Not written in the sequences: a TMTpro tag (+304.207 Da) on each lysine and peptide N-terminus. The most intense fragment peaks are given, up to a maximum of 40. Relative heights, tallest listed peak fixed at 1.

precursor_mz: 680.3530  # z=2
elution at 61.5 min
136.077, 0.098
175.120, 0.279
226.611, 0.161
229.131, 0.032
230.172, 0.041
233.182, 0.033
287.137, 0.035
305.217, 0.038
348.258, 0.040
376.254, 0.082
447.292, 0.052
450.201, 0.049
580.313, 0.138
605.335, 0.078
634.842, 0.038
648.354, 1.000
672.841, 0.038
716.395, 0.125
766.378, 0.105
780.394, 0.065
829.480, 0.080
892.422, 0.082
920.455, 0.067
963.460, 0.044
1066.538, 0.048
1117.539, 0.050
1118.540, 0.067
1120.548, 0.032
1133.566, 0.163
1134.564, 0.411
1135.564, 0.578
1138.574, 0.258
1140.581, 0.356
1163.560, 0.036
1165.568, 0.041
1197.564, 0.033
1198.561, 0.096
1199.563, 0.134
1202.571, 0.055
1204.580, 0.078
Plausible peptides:
  AAM(ox)GELYER 0.99
Molecular formula: C52[13C]7H95N13[15N]2O19S
Calculated mass: 1358.6825 Da
Precursor error: +6.6 ppm
Matched intensity: 43%
Bond coverage: 5 of 8
Protein: Neurofilament heavy polypeptide (Nefh, P19246)
Protein positions: 138-146
Observed mass: 1358.691 Da
Residues whose order the peaks leave open: G4-E5, L6-E8
Matched peaks:
175.120,y1+ +R
580.313,y4+ +LYE
766.378,y6+ +GE
376.254,b1+ +A
447.292,b2+ +A
780.394,b5+ +M(ox)GE
287.137,y2-NH3+
450.201,y3-NH3+
920.455,y8-CH4SO+
716.395,b5-CH4SO+
829.480,b6-CH4SO+
348.258,a1+
648.354,prec-CH4SO++
136.077,immonium Y
305.217,tag ion

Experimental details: The sample under study is from Mus musculus. Sample conditions: run type: fraction series; material: neocortex; fraction: basic pH fraction 54. The proteins were cleaved with trypsin. Instrument: Orbitrap Exploris 480 (fragmentation by HCD).